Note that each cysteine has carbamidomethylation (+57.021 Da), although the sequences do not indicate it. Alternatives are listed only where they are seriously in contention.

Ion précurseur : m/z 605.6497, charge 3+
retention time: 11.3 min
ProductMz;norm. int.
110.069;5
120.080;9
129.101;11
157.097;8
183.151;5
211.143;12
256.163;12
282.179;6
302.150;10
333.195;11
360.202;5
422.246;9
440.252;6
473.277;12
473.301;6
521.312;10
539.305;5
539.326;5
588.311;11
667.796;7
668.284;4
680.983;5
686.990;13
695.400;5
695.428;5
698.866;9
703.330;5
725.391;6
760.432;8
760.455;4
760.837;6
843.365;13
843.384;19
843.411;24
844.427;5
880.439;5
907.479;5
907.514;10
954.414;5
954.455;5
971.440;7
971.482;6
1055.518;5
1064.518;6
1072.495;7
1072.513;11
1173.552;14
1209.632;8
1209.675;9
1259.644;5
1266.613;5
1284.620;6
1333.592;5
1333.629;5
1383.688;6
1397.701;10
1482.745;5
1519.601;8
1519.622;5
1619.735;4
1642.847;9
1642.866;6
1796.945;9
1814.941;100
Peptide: ATFVHGTGHFTQVVWK (confidence 99%)
PTMs: none
Formula: C86H123N23O21
Precursor error: +0.5 ppm
Intensity explained: 35%
From protein: SCP domain-containing protein (A0A0K0E5N2)
Location: 115-130
Species: Strongyloides stercoralis
Peak annotations: 110.07 immonium H, 120.08 immonium F, 302.15 b3-H2O, 333.20 y2, 698.87 y12^2, 760.43 y6, 907.51 y7, 1055.52 b10, 1259.64 y11, 1266.61 b12-H2O, 1284.62 b12, 1383.69 b13, 1482.75 b14, 1642.85 y14, 1814.94 precursor

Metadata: The sample was prepared from Strongyloides stercoralis. Experimental condition: material: infective third-stage larvae (iL3); time: 3 days agar plate culture; extract: RapiGest SF in TEAB lysate, tryptic digest. The protease used was trypsin. Data acquired on TripleTOF 5600.